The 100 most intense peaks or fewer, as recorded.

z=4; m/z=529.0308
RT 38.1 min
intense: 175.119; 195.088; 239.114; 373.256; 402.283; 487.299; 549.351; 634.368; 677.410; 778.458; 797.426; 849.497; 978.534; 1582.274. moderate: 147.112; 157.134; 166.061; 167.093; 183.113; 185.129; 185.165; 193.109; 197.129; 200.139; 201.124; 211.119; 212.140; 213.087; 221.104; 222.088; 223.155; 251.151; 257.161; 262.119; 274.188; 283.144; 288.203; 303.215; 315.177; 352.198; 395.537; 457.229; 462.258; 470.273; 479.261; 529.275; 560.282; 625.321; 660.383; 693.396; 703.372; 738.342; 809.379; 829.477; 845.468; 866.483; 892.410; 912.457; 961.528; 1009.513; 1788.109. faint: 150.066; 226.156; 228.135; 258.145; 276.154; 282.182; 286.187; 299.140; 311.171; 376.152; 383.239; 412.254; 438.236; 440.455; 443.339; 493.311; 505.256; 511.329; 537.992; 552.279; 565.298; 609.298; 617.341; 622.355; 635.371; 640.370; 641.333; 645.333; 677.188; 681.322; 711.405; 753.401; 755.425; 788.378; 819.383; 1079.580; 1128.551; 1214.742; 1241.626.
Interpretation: THLNQERPKPDYFNVVR
ID confidence: 0.99
Formula: C94H145N29O27; Theoretical neutral mass: 2112.0865 Da; Error: +3.6 ppm; Cleavages seen: 10 of 16; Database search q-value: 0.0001; Source protein: NADH dehydrogenase [ubiquinone] 1 alpha subcomplex subunit 8 (G4VIB9); Location: 116-132; Species: Schistosoma mansoni; Measured neutral mass: 2112.094 Da
Peak assignments: y(1) (175.119), y(2) (274.188), y(3) (373.256), y(4) (487.299), y(5) (634.368), y(6) (797.426), y(7) (912.457), y(8) (1009.513), y(8)++ (505.256), b(2) (239.114), b(3) (352.198), y(2)-NH3 (257.161), y(4)-NH3 (470.273), y(5)-NH3 (617.341), b(2)-H2O (221.104), a(2) (211.119), PDY internal (376.152), PKPD internal (438.236), y(5) 13C (635.371)

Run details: Taxon: Schistosoma mansoni. The sample: material: esophageal fragment; time: adult, 45 days after mouse infection. Peptides were produced with trypsin as the protease.